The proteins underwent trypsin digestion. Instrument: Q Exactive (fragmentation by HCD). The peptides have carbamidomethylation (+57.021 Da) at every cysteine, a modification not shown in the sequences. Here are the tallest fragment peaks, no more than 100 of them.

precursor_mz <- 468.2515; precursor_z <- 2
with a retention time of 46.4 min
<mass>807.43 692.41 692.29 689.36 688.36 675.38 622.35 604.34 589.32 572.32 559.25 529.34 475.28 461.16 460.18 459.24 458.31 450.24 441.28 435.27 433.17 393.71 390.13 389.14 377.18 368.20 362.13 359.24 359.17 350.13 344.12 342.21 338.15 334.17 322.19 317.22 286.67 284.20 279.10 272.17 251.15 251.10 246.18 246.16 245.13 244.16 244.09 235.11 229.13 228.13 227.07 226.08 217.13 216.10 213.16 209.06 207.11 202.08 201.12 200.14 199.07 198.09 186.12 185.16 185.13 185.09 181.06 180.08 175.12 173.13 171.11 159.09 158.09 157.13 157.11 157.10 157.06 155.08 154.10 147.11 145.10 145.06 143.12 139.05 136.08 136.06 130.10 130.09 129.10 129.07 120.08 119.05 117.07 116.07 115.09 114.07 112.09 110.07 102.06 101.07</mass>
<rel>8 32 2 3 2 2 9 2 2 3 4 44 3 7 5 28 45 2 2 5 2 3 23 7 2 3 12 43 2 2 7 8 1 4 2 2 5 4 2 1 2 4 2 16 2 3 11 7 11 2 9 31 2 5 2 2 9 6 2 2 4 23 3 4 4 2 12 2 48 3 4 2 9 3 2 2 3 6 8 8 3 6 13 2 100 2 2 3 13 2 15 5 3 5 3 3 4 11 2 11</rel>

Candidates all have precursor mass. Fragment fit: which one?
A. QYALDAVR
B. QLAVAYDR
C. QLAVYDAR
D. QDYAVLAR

Option D.

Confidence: firm
Peak assignments: 101.07: a1, 112.09: Imm-R-NH3, 136.08: Imm-Y, 143.12: internal AV-CO, 157.11: y1-H2O, 157.13: internal LA-CO, 158.09: y1-NH3, 171.11: internal AV, 175.12: y1, 185.13: internal LA, 185.16: internal VL-CO, 207.11: internal YA-CO, 213.16: internal VL, 216.10: a2, 226.08: b2-H2O, 227.07: b2-NH3, 229.13: y2-NH3, 235.11: internal YA, 244.09: b2, 246.16: y2, 251.10: internal DY-CO, 279.10: internal DY, 284.20: internal AVL, 334.17: internal YAV, 342.21: y3-NH3, 350.13: internal DYA, 359.24: y3, 389.14: b3-H2O, 390.13: b3-NH3, 441.28: y4-NH3, 458.31: y4, 459.24: prec-H2O^2+, 460.18: b4-H2O, 461.16: b4-NH3, 529.34: y5, 559.25: b5-H2O, 675.38: y6-NH3, 692.41: y6, 807.43: y7